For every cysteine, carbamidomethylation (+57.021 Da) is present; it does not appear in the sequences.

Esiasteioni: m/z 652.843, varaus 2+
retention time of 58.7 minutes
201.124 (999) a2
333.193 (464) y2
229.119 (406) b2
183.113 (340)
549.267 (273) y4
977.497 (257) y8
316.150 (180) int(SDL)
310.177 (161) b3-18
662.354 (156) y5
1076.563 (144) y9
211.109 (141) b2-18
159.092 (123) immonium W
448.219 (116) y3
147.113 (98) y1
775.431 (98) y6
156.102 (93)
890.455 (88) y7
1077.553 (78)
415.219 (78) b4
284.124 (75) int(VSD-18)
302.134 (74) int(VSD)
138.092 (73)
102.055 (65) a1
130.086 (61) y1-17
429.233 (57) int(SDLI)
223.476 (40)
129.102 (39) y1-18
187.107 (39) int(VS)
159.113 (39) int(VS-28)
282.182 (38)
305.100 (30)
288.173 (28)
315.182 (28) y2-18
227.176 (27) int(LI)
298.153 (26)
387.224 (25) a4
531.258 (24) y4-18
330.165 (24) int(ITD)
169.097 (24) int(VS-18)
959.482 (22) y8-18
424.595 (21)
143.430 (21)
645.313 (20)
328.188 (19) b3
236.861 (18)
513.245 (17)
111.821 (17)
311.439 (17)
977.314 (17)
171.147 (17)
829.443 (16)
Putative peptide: EVVSDLITDWK
Chance of being right: 0.99
Close rivals: n/a
Elemental formula: C59H93N13O20
Explained intensity: 83%
Bond coverage: 9 of 10
Protein: HypA protein (SMACR_02639, A0A8S9A2Q6)
Taxon: Sordaria macrospora
Neutral mass: 1303.671 Da
Residues whose order the peaks leave open: E1-V2

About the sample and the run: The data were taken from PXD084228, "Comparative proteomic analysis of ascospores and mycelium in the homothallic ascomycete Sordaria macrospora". The sample analysed here came from Sordaria macrospora. Sample details: genotype: wild type; medium: SWG medium. Proteins were cut into peptides with trypsin. Measured on Q Exactive HF (HCD).